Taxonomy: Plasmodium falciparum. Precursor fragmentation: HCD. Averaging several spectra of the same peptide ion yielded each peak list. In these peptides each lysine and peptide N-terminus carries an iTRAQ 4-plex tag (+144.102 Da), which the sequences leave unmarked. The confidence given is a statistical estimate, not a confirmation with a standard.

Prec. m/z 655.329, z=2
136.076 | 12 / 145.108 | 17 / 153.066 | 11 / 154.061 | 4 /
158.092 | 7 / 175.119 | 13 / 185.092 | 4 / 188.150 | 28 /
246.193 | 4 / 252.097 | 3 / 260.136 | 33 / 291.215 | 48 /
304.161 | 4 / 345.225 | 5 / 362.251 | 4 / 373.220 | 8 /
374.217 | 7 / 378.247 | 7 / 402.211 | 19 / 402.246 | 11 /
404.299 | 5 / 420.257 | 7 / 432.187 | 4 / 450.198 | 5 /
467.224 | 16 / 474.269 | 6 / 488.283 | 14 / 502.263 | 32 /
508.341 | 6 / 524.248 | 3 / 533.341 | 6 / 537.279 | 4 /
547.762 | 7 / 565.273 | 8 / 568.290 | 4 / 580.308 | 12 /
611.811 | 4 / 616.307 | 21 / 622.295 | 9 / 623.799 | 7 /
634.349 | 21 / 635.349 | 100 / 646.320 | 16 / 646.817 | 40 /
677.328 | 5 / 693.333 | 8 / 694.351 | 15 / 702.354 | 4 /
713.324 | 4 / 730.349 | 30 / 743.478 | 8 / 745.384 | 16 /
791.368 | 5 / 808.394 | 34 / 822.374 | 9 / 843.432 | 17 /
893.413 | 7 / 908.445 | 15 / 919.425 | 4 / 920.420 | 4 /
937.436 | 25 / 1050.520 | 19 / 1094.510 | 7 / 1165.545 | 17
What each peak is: 175.119 is y(1) +R; 304.161 is y(2) +E; 467.224 is y(3) +Y; 580.308 is y(4) +L; 694.351 is y(5) +N; 808.394 is y(6) +N; 937.436 is y(7) +E; 1050.520 is y(8) +I; 260.136 is b(1) +D; 373.220 is b(2) +I; 502.263 is b(3) +E; 616.307 is b(4) +N; 730.349 is b(5) +N; 843.432 is b(6) +L; 158.092 is y(1)-NH3; 450.198 is y(3)-NH3; 677.328 is y(5)-NH3; 791.368 is y(6)-NH3; 919.425 is y(7)-H2O; 713.324 is b(5)-NH3; 345.225 is a(2); 474.269 is a(3); 702.354 is a(5); 646.320 is prec-H2O^2; 646.817 is prec-NH3^2; 136.076 is imm. Y; 145.108 is whole tag; 920.420 is y(7)-H2O M+1
Candidates, best first:
1. DIENNLYER 0.99
Formula: C53[13C]3H88N15[15N]O20
Monoisotopic mass: 1308.6432 Da